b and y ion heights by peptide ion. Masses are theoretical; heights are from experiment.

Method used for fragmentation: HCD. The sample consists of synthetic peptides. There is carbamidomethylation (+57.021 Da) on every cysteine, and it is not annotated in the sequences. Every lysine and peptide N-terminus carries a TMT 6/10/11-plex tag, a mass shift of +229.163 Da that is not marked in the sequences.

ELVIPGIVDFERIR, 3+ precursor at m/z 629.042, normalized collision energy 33
175.119 (30)(y1) 222.656 (37)(y3^2) 287.177 (2)(y4^2) 288.203 (4)(y2) 359.213 (13)(b1)
360.711 (100)(y5^2) 418.225 (5)(y6^2) 444.304 (4)(y3) 467.759 (10)(y7^2) 472.297 (13)(b2)
524.301 (3)(y8^2) 552.812 (1)(y9^2) 571.365 (44)(b3) 601.338 (32)(y10^2) 657.880 (5)(y11^2)
684.449 (47)(b4) 707.414 (4)(y12^2) 720.415 (5)(y5) 763.956 (8)(y13^2) 799.461 (9)(b12^2)
835.442 (5)(y6) 838.524 (12)(b6) 856.003 (8)(b13^2) 934.510 (3)(y7) 951.608 (5)(b7)
1165.703 (5)(b9) 1201.669 (4)(y10)

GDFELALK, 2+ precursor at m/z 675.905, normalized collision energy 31
287.192 (10)(b1) 376.276 (68)(y1) 402.219 (100)(b2) 489.360 (46)(y2) 549.287 (20)(b3)
560.397 (54)(y3) 673.481 (53)(y4) 678.330 (73)(b4) 791.414 (55)(b5) 802.524 (20)(y5)
862.451 (69)(b6) 949.592 (69)(y6) 975.535 (56)(b7) 1064.619 (12)(y7)

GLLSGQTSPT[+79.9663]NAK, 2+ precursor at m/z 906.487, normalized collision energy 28
287.192 (12)(b1) 376.276 (84)(y1) 400.276 (53)(b2) 447.313 (44)(y2) 513.360 (56)(b3)
561.356 (100)(y3) 600.392 (33)(b4) 657.413 (17)(b5) 785.472 (39)(b6) 886.520 (41)(b7)
926.455 (12)(y6) 973.552 (85)(b8)